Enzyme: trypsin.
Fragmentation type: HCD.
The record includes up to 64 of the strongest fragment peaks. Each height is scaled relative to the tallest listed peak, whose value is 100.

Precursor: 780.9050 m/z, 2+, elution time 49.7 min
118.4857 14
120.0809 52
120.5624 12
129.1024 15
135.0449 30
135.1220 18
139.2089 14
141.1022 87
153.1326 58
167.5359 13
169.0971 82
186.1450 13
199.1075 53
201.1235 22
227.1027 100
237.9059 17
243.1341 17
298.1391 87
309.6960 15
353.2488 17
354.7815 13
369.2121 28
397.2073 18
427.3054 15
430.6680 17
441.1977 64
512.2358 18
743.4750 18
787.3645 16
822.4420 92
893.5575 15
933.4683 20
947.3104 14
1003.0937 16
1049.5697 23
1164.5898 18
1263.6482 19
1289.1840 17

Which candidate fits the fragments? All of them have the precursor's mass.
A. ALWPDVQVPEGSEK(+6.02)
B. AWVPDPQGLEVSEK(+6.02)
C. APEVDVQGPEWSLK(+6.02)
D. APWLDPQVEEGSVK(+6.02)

Candidate C, APEVDVQGPEWSLK(+6.02).

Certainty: 0.99
Peaks accounted for: y1-H2O 135.12, a2 141.10, y1 153.13, b2 169.10, int PE-CO 199.11, int SL 201.12, int PE 227.10, b3 298.14, y3 353.25, a4 369.21, b4 397.21, int PEVD 441.20, b5 512.24, y7 822.44, y8-NH3 933.47, y9 1049.57, y10 1164.59